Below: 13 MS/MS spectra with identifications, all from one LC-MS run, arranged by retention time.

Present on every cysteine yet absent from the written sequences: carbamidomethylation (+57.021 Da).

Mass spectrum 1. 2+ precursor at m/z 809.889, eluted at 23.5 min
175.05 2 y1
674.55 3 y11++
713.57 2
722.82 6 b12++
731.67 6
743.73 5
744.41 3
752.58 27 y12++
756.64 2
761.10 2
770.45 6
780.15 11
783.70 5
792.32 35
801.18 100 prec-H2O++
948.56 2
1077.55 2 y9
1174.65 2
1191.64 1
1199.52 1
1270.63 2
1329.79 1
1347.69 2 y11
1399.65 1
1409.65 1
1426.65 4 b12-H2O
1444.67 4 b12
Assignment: DRRNELNQMASER, 0.99

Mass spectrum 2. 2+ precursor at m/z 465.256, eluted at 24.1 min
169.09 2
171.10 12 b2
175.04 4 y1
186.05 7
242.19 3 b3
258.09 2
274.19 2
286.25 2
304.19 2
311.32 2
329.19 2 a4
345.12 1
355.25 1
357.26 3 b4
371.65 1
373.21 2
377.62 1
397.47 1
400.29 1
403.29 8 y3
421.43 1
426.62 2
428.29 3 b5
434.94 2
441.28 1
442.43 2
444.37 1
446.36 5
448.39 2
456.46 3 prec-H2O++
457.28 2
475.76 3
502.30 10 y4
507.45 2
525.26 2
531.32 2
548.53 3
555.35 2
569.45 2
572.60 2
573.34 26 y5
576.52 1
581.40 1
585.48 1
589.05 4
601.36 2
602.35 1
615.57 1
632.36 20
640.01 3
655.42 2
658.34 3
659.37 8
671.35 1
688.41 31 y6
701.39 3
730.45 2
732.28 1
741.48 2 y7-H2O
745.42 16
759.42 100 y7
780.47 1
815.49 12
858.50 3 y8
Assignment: AVADAVVER, 0.99

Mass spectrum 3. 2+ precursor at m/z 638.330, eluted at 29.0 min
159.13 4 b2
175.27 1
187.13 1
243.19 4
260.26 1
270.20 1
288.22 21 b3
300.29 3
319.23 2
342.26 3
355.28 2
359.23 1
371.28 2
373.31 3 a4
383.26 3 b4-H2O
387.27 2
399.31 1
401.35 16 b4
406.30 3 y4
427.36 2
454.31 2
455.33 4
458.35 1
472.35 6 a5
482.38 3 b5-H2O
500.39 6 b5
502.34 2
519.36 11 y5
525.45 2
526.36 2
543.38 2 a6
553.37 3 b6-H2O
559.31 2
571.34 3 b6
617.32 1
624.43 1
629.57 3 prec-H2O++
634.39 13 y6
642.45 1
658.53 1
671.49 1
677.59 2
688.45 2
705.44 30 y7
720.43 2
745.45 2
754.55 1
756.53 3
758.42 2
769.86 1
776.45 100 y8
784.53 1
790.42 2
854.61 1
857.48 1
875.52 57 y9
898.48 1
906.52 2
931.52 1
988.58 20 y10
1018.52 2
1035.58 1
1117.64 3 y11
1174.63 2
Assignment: TGELVAADLSGSR, 0.99

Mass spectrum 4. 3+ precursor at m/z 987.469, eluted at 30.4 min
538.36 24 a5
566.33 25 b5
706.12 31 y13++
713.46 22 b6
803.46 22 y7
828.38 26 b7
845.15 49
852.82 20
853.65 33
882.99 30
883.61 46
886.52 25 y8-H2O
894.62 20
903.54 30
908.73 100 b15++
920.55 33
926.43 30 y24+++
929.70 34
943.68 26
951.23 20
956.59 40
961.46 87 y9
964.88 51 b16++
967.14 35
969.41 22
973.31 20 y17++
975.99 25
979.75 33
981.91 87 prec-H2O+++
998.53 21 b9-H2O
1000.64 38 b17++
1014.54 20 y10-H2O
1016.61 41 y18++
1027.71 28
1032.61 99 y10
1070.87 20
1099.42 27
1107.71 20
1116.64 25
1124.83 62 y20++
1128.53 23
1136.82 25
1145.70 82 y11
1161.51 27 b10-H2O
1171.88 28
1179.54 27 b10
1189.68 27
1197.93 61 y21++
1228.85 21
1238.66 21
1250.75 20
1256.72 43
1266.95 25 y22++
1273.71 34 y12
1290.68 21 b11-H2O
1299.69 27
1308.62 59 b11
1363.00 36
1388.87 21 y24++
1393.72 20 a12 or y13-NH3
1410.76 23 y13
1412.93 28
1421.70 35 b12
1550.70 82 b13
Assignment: AIEDHFDTSYELEHQIAGTGKEDNLK, 0.99

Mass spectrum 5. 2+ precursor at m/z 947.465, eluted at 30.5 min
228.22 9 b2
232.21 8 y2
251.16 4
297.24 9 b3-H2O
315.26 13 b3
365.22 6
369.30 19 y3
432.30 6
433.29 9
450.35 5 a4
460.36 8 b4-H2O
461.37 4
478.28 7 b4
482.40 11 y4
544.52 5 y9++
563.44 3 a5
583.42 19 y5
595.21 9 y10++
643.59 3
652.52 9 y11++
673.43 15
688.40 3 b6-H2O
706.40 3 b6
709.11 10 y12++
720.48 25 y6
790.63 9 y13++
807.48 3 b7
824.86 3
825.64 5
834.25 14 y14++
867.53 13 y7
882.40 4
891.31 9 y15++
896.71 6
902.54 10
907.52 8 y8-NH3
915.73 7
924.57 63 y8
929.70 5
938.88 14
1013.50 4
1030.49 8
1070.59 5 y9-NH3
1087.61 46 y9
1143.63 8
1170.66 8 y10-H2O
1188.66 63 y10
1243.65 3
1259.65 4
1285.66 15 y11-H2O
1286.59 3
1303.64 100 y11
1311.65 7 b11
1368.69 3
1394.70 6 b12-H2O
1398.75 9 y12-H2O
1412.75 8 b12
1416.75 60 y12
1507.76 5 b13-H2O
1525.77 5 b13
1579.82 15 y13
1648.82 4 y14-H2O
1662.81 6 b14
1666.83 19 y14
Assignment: LNSYLDTYGFHTIHGR, 0.99

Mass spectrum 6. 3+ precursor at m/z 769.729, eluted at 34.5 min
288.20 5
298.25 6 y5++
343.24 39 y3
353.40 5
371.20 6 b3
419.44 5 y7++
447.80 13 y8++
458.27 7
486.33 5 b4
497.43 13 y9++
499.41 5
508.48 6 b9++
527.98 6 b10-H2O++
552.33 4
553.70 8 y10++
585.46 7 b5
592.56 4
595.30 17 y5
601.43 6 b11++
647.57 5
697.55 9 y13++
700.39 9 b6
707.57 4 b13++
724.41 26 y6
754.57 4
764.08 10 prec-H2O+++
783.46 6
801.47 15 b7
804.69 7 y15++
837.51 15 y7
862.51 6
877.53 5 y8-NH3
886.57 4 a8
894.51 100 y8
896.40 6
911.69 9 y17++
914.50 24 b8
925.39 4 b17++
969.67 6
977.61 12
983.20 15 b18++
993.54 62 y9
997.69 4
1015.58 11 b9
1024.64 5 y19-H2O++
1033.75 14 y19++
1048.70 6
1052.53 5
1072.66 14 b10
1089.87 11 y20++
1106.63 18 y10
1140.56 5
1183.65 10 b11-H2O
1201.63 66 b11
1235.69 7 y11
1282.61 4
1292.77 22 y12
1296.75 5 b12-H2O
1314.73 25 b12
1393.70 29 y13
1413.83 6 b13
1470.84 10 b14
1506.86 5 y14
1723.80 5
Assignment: KLEDVDTITGEIVGIEHDPAR, 0.99

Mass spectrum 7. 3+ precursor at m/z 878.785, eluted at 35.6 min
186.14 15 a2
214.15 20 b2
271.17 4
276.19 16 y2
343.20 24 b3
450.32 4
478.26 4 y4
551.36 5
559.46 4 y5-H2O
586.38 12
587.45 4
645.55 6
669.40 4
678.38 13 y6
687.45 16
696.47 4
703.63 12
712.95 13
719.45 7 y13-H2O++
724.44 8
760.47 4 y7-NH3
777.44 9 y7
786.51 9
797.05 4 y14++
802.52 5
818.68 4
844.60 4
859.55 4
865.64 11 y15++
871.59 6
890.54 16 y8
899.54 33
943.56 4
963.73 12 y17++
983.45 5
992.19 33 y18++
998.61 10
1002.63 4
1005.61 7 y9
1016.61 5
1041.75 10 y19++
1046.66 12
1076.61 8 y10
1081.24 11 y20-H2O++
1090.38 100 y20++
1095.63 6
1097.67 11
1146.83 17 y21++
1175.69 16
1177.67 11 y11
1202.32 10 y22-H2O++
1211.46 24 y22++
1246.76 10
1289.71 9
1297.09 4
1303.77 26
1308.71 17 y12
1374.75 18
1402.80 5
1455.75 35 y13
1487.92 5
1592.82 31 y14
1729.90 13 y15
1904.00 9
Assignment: NVELPVGPVHHFMTADLVTVSDTR, 0.99

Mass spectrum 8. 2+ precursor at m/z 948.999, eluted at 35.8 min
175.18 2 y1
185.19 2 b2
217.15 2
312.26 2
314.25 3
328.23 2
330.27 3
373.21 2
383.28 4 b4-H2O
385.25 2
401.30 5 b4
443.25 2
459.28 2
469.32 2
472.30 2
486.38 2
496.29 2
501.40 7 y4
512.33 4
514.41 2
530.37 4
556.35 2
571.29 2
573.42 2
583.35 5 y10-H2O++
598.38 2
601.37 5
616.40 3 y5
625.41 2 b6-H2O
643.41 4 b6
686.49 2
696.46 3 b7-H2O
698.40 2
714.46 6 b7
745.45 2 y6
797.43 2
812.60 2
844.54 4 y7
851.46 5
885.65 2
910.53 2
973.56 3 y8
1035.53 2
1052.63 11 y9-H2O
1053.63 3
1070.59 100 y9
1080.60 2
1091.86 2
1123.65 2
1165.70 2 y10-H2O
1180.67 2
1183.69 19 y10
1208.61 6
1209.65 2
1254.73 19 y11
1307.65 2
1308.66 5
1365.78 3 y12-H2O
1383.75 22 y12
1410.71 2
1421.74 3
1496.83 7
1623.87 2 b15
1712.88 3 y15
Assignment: AISEIEALPEVEDQVVR, 0.99

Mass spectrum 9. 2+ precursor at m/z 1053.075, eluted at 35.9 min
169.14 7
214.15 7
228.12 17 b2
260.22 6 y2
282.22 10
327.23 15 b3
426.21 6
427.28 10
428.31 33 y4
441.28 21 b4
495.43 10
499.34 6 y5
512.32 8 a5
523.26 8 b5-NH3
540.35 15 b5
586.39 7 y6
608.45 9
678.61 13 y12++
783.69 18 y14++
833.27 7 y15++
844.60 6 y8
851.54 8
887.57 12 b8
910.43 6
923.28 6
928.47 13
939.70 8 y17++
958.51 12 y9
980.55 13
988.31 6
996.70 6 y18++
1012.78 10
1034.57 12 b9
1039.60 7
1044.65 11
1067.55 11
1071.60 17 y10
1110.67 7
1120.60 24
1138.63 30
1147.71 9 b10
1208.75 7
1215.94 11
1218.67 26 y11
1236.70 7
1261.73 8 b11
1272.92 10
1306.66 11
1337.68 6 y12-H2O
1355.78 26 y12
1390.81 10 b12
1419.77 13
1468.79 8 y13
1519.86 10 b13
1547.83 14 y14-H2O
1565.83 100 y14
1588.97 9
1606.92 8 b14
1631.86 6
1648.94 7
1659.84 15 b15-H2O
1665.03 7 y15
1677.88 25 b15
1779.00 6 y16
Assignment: INVNVPIHFLNEESAPAIK, 0.99

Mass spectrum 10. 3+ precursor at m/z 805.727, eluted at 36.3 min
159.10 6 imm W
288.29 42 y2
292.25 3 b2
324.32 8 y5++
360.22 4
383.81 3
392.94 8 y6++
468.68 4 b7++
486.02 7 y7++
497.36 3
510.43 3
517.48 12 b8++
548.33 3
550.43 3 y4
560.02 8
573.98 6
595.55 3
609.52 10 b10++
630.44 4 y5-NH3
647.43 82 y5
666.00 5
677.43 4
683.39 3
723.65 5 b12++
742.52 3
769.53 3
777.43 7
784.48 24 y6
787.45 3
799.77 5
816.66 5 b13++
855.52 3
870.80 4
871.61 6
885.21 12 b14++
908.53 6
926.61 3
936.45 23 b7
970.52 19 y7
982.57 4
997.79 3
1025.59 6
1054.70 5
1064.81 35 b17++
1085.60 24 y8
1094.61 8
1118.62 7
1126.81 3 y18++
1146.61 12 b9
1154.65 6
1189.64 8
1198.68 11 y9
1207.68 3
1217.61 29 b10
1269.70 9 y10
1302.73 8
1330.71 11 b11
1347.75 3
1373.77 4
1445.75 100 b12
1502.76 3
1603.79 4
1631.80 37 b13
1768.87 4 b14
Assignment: YQETREEPLAIDWHPFDLR, 0.99

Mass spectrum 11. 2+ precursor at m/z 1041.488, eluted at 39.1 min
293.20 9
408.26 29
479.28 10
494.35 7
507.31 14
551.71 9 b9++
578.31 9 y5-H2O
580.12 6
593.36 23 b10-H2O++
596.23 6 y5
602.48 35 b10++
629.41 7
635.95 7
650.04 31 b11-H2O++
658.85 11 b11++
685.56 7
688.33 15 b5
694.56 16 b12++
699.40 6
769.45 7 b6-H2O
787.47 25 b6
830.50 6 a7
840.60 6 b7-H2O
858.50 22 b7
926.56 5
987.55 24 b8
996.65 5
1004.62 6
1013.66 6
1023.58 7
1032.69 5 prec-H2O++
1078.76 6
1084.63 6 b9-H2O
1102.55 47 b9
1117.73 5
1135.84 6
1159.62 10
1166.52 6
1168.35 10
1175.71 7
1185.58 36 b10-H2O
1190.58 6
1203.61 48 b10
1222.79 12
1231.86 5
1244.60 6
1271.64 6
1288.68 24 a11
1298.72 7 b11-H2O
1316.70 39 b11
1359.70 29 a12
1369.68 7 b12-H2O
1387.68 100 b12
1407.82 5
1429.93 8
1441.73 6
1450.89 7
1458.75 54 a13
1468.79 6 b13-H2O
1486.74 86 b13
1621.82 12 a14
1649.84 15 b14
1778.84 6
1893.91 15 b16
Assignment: REWSEVAEDTLAVYEDVA, 0.99

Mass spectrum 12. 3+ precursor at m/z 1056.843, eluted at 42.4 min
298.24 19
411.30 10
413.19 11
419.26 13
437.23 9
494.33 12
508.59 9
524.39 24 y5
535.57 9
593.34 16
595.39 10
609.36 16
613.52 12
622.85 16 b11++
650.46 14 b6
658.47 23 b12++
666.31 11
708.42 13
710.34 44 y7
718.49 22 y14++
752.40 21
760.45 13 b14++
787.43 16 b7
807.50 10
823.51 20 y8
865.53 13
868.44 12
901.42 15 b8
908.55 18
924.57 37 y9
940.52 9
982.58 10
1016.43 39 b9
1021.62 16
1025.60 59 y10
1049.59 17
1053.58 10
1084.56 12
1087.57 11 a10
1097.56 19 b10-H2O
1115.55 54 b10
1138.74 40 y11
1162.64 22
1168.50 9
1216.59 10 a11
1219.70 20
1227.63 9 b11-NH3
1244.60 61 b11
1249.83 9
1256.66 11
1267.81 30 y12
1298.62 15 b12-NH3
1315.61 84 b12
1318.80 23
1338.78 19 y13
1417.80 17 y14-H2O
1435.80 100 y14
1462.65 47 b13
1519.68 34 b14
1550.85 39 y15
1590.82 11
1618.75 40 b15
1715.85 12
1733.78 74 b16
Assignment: FDNTTAHNDVEAFGVDPAELTTLGEHLGVV, 0.99

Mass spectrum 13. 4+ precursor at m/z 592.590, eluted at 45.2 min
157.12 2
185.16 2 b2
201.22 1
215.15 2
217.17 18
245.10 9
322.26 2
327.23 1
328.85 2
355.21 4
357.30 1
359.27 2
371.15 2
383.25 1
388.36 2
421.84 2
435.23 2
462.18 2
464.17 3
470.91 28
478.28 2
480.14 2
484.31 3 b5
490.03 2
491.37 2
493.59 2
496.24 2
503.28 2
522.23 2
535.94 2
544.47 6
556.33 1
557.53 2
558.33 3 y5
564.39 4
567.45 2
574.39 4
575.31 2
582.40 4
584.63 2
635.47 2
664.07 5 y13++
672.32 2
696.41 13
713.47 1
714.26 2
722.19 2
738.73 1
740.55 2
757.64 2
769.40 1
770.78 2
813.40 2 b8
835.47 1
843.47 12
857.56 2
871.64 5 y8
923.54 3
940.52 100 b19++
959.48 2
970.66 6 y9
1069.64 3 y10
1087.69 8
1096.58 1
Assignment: AILDALTDEVGAEVVDVVAVIKK, 0.90

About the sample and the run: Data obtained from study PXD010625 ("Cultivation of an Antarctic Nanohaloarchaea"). The proteins underwent trypsin digestion. These spectra were measured on Orbitrap Fusion Lumos. Fragment masses are of low resolution, good to about 0.5 m/z.